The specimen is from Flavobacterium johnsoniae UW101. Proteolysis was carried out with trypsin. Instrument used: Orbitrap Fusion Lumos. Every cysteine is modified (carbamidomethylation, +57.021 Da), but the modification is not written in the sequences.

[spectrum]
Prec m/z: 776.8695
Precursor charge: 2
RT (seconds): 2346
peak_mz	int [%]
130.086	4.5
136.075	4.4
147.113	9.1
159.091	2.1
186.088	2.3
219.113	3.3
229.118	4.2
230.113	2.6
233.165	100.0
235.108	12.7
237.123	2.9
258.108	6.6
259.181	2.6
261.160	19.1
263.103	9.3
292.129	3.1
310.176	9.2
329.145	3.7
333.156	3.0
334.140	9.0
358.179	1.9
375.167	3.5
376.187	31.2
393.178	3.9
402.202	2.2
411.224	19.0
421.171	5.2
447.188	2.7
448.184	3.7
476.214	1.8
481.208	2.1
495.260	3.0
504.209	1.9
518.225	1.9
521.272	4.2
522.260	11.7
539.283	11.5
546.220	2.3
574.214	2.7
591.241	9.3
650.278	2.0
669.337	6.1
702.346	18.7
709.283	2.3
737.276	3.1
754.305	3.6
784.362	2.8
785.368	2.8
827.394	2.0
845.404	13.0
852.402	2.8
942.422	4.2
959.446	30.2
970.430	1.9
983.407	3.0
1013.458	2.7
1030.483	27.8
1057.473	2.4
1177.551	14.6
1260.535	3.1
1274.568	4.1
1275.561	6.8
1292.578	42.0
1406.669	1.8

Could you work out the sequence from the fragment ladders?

The precursor ion at m/z 776.8695 carries charge 2+, so its neutral mass is 1551.724 Da.

Take water plus a proton (19.018) as the start and read the y series from the C-terminus:
y1 147.113: +128.095 = K
y2 310.176: +163.063 = Y
y3 411.224: +101.048 = T
y4 539.283: +128.059 = Q
y5 702.346: +163.063 = Y
y6 845.404: +143.058 = E(+14.02)
y7 959.446: +114.042 = N
y8 1030.483: +71.037 = A
y9 1177.551: +147.068 = F
y10 1292.578: +115.027 = D
Mass difference, last y ion to MH+: 260.15 = a gap consistent with F + L/I

From a start of one proton (1.007), the b ions read from the N-terminal end:
b2 261.160: +260.153 = a gap consistent with F + L/I
b3 376.187: +115.027 = D

That gives (260.153 Da)DFANE(+14.02)YQTYK; these steps do not settle the rest.

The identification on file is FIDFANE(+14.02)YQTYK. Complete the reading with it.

260.153 Da is FI, whose residues add up to 260.152.
Calculated mass 1551.725 Da; observed 1551.724 Da.

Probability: 90%
What each peak is: 130.086 [y1-NH3], 136.075 [Y immonium], 147.113 [y1], 186.088 [internal AN], 219.113 [internal FA], 229.118 [internal ID], 230.113 [internal QT], 233.165 [a2], 235.108 [internal DF-CO], 258.108 [internal NE(+14.02)], 261.160 [b2], 263.103 [internal DF], 292.129 [internal YQ], 310.176 [y2], 329.145 [internal ANE(+14.02)], 333.156 [internal FAN], 334.140 [internal DFA], 358.179 [b3-H2O], 375.167 [internal YQT-H2O], 376.187 [b3], 393.178 [internal YQT], 411.224 [y3], 421.171 [internal NE(+14.02)Y], 448.184 [internal DFAN], 476.214 [internal FANE(+14.02)], 521.272 [y4-H2O], 522.260 [y4-NH3], 539.283 [y4], 702.346 [y5], 827.394 [y6-H2O], 845.404 [y6], 942.422 [y7-NH3], 959.446 [y7], 1013.458 [y8-NH3], 1030.483 [y8], 1177.551 [y9], 1274.568 [y10-H2O], 1275.561 [y10-NH3], 1292.578 [y10]